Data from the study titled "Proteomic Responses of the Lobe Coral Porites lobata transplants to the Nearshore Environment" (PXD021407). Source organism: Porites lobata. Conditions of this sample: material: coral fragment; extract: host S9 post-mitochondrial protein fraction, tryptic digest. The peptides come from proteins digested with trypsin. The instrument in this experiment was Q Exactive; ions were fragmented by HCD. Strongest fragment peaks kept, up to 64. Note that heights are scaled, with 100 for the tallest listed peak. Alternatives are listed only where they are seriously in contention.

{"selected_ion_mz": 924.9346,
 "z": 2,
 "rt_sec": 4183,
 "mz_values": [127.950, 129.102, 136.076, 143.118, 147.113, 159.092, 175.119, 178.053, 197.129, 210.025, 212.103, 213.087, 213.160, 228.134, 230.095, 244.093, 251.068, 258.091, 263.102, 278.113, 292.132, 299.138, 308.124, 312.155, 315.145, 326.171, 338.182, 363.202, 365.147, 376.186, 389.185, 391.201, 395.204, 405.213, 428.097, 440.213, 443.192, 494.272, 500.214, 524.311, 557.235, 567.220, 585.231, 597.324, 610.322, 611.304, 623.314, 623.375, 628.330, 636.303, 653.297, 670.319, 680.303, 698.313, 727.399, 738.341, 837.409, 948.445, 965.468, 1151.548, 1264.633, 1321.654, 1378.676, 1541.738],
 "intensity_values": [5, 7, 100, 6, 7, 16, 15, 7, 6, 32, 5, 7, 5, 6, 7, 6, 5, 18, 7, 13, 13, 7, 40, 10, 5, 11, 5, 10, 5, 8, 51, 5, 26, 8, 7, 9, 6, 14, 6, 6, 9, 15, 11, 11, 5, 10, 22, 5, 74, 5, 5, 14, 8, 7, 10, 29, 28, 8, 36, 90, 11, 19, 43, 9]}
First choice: SGYYGGIWQVDEVGYR
Probability correct: 99%
Chemical formula: C85H117N21O26; Share of listed intensity explained: 59%
Peak identities:
136.076: immonium Y
159.092: immonium W
175.119: y1+
228.134: int(QV)
278.113: int(YGG)
308.124: b3+
315.145: int(WQ)
338.182: y2+
395.204: y3+
494.272: y4+
557.235: a6+
567.220: b6-H2O+
585.231: b6+
623.314: y5+
670.319: a7+
680.303: b7-H2O+
698.313: b7+
738.341: y6+
837.409: y7+
948.445: y8-NH3+
965.468: y8+
1151.548: y9+
1264.633: y10+
1321.654: y11+
1378.676: y12+
1541.738: y13+